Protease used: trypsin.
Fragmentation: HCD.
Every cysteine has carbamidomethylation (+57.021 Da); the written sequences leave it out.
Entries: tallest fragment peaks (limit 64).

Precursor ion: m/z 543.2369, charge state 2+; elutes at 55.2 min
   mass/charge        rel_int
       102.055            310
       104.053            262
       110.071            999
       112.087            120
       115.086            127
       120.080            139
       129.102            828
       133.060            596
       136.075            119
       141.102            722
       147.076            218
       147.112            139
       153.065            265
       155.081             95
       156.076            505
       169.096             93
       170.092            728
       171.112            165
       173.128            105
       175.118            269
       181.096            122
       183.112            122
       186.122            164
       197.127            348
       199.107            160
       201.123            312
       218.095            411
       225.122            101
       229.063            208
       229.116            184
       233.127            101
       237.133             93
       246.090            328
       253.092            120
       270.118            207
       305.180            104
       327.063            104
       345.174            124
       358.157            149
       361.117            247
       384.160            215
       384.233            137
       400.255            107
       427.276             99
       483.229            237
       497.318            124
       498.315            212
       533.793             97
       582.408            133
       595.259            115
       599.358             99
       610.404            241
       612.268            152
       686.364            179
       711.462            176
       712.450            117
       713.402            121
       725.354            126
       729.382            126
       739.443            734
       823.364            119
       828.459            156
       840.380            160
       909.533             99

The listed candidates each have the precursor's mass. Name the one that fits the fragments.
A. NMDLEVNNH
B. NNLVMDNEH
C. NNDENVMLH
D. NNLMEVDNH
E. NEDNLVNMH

A - NMDLEVNNH.

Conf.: very strong, 99%
Marked peaks:
156.08: y1 +H
270.12: y2 +N
384.16: y3 +N
483.23: y4 +V
612.27: y5 +E
725.35: y6 +L
840.38: y7 +D
246.09: b2 +NM
361.12: b3 +D
253.09: y2-NH3
229.06: b2-NH3
218.10: a2
358.16: int(DLE)
102.06: immonium E
104.05: immonium M
110.07: immonium H